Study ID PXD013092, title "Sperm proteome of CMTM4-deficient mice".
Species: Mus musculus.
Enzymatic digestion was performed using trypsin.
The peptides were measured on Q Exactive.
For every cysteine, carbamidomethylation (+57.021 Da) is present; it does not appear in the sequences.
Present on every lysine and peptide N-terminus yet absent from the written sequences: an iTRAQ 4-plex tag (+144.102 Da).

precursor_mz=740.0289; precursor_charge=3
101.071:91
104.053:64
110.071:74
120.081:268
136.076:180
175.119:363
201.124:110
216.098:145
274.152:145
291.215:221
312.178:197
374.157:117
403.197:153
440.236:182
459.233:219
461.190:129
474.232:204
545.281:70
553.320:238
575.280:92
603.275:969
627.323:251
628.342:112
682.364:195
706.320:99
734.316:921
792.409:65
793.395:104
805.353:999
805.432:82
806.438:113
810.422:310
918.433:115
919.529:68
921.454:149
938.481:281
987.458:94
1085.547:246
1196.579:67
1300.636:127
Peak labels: immonium Q at 101.07 | immonium M at 104.05 | immonium H at 110.07 | immonium F at 120.08 | y1+ at 175.12 | internal IS at 201.12 | internal SQ at 216.10 | b1+ at 274.15 | y2+ at 312.18 | b2+ at 403.20 | y3+ at 440.24 | b3+ at 474.23 | y4+ at 553.32 | a4+ at 575.28 | b4+ at 603.28 | y5+ at 682.36 | a5+ at 706.32 | b5+ at 734.32 | y6-H2O+ at 792.41 | y6-NH3+ at 793.40 | b6+ at 805.35 | y6+ at 810.42 | b7+ at 918.43 | y7-NH3+ at 921.45 | y7+ at 938.48 | b8-H2O+ at 987.46 | y8+ at 1085.55 | y9-NH3+ at 1196.58 | y10+ at 1300.64
Proposed sequence: EEAEMAISQFQQEIQHR
Match confidence: secure, 99%
Modified residues: only the fixed ones
Molecular formula: C91[13C]3H148N27[15N]O32S
Theoretical neutral mass: 2217.0606 Da
Precursor mass error: +1.9 ppm
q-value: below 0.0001
Taxon: Mus musculus
Precursor neutral mass: 2217.065 Da
Residues whose order the peaks leave open: S8-Q9